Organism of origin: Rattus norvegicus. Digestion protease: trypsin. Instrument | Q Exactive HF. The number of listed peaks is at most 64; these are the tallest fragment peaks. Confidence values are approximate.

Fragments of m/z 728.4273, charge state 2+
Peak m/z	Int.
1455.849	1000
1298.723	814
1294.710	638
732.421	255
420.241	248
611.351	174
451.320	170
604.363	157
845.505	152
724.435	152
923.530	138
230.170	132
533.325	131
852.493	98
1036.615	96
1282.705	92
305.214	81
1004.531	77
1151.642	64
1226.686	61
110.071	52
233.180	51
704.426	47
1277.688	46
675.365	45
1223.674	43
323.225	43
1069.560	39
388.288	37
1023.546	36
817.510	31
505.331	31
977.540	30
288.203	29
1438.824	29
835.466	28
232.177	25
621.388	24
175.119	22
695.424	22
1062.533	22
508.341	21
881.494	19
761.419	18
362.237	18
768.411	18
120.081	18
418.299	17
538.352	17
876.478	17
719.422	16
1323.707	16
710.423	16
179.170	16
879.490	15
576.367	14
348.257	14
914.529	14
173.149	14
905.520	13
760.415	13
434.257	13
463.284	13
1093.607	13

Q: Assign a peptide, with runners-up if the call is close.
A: [TMTpro]-DIAQLC[Carbamidomethyl]K[TMTpro] (0.99)

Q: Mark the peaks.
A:
| m/z | ion |
|---|---|
| 451.320 | y_1 |
| 611.351 | y_2 |
| 724.435 | y_3 |
| 852.493 | y_4 |
| 923.530 | y_5 |
| 1036.615 | y_6 |
| 420.241 | b_1 |
| 533.325 | b_2 |
| 604.363 | b_3 |
| 732.421 | b_4 |
| 845.505 | b_5 |
| 835.466 | y_4-NH3 |
| 505.331 | a_2 |
| 576.367 | a_3 |
| 704.426 | a_4 |
| 817.510 | a_5 |
| 719.422 | precursor-H2O 2+ |
| 1455.849 | precursor |
| 305.214 | tag ion |

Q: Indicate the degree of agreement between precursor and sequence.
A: The expected m/z is 728.4279, making the error -0.8 ppm.

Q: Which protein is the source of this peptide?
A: Regulator of microtubule dynamics protein 1 (Rmdn1, Q4G069), residues 127 to 133.

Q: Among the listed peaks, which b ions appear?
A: b1, b2, b3, b4 and b5.

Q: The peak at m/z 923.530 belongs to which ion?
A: Ion y_5 is the peak at m/z 923.530: the last 5 residues (AQLCK), charge 1+.